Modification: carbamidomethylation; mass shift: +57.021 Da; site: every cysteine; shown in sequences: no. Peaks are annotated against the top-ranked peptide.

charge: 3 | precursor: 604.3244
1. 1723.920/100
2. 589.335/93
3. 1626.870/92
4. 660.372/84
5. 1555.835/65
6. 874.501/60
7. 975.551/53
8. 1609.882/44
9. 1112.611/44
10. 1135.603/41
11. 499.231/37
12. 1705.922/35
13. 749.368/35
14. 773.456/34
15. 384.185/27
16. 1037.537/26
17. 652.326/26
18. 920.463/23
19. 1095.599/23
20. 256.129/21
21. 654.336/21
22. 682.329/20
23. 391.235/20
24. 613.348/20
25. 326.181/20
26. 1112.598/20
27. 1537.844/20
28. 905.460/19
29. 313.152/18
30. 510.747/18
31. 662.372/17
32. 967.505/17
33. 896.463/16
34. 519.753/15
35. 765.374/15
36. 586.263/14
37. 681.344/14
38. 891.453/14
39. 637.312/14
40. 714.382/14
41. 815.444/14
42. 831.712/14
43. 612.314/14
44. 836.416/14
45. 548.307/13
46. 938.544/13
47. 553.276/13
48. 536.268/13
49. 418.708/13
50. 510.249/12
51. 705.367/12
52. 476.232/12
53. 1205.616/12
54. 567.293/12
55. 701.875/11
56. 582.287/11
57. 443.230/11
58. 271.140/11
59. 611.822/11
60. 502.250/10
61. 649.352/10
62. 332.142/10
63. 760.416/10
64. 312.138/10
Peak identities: y3 +MLK (391.24) | y5 +PT (589.34) | y6 +A (660.37) | y7 +I (773.46) | y8 +T (874.50) | y9 +T (975.55) | y10 +H (1112.61) | y11(2+) +L (613.35) | y13(2+) +AM (714.38) | y15 +GA (1555.84) | y16 +A (1626.87) | y17 +P (1723.92) | b3 +SPA (256.13) | b4 +G (313.15) | b5 +A (384.19) | b7 +AM (586.26) | b9 +LH (836.42) | b9(2+) (418.71) | b11(2+) +TT (519.75) | b13(2+) +IA (611.82) | y10-NH3 (1095.60) | y10-NH3(2+) (548.31) | y15-H2O (1537.84) | y17-H2O (1705.92) | b8-H2O (681.34) | b11-H2O(2+) (510.75) | b12-H2O(2+) (567.29) | internal AGAA (271.14) | internal PTML (443.23) | internal PAGAAM (499.23)
Peptide candidates:
- SPAGAAMLHTTIAPTMLK [99%]
PTMs: none
Formula: C79H135N21O23S2
Calculated mass: 1809.9481 Da
Precursor error: +1.8 ppm
Bond coverage: 13 of 17
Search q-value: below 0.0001

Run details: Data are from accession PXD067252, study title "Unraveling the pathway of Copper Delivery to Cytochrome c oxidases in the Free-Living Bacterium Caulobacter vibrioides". This one is from Caulobacter vibrioides NA1000. Recorded for this sample: strain: NA1000; material: whole cells. The peptides come from proteins digested with trypsin. The instrument was timsTOF Pro.